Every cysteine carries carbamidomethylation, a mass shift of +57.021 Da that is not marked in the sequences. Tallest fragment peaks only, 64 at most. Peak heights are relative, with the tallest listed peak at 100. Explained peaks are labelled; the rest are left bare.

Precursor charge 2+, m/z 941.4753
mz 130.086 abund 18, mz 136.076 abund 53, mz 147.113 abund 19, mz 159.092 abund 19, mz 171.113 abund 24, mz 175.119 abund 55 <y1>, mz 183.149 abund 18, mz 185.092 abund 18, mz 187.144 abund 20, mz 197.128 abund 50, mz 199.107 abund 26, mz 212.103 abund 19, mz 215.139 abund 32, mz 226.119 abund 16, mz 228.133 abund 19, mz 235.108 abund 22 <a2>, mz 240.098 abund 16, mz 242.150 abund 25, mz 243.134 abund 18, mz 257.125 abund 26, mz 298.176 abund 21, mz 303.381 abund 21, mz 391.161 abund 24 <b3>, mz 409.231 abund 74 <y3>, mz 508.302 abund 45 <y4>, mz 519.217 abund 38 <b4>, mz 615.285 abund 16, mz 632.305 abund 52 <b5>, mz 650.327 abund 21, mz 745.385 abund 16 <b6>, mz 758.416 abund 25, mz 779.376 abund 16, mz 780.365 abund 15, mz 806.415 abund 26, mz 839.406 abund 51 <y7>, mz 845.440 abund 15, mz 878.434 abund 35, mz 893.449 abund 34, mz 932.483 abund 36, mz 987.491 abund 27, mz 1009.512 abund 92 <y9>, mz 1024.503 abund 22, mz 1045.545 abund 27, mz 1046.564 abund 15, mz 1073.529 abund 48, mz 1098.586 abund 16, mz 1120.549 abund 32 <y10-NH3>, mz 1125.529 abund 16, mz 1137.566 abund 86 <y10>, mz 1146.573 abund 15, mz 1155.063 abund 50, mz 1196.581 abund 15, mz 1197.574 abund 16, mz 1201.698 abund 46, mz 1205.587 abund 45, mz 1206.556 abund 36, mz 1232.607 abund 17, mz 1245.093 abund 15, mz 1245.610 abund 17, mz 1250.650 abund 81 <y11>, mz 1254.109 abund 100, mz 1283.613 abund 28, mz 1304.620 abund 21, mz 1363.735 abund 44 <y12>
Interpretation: DFQQLLQGISEDVPHR
Estimated confidence: very high
Competing matches: n/a
Mods: none | Monoisotopic mass: 1880.9381 Da | Error: -1.1 ppm | Bonds covered: 9 of 15 | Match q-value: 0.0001 | Protein: Integrator complex subunit 6 (INTS6, Q9UL03) | Location: 500-515 | Measured neutral mass: 1880.936 Da

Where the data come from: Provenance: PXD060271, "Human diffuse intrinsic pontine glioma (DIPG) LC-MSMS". Source species: Homo sapiens. Sample conditions: material: cells; extract: anti-Flag immunoprecipitation. Proteolysis was carried out with trypsin. How were the spectra acquired? On Q Exactive HF, using HCD.